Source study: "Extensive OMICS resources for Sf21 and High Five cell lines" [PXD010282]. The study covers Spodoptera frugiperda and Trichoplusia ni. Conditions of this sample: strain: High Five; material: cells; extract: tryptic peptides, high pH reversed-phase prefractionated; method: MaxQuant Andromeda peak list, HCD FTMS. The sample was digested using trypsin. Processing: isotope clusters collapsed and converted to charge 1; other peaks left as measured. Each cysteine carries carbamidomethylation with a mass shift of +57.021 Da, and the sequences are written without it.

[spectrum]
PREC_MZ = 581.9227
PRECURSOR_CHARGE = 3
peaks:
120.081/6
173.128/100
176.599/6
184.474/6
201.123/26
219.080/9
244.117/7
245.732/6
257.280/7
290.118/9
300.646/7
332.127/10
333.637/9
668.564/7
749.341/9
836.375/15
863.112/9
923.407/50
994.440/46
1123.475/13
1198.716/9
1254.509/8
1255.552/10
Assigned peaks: 749.341 -> y6, 836.375 -> y7, 923.407 -> y8, 994.440 -> y9, 1123.475 -> y10, 1254.509 -> y11, 201.123 -> b2, 173.128 -> a2, 219.080 -> internal SM, 290.118 -> internal SMA, 332.127 -> internal AME
Hits:
- SLSMAMEASSDDDTKR	90%
PTMs: none | Elemental formula: C67H114N20O30S2 | Protein match: Immunoglobulin-binding protein 1 (LOC113496598, A0A7E5VU46) | Protein positions: 174-189 | Observed mass: 1742.746 Da | Cleavage: one end was not made by the enzyme